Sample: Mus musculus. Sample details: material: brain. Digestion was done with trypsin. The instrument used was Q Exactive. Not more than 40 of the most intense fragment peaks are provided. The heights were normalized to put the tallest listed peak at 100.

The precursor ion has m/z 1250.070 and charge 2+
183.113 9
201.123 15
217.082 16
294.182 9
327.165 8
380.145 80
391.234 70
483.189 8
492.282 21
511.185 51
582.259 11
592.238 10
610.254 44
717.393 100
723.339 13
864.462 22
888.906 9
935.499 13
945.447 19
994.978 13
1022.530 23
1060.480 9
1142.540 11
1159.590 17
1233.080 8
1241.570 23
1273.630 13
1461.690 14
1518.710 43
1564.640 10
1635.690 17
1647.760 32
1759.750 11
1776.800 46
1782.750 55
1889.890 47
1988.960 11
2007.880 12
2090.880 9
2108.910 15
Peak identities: b2 = 217.082, y2 = 294.182, internal PQT = 327.165, b3 = 380.145, y3 = 391.234, a4 = 483.189, y4 = 492.282, b4 = 511.185, a5 = 582.259, b5-H2O = 592.238, b5 = 610.254, y6 = 717.393, b6 = 723.339, y7 = 864.462, y16++ = 888.906, y8 = 935.499, y17++ = 945.447, y18++ = 994.978, y9 = 1022.530, y10 = 1159.590, y11 = 1273.630, y13 = 1461.690, y14 = 1518.710, b14 = 1564.640, b15 = 1635.690, y15 = 1647.760, y16 = 1776.800, b16 = 1782.750, y17 = 1889.890, y18 = 1988.960, b19-H2O = 2090.880, b19 = 2108.910
Ranking:
1. SEYMVIEEGGMNHSAFPQTPFK [99%]
Mods: none | Formula: C111H163N27O35S2 | Calculated monoisotopic mass: 2498.1246 Da | Explained intensity: 90% | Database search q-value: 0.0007 | Organism: Mus musculus | Measured neutral mass: 2498.125 Da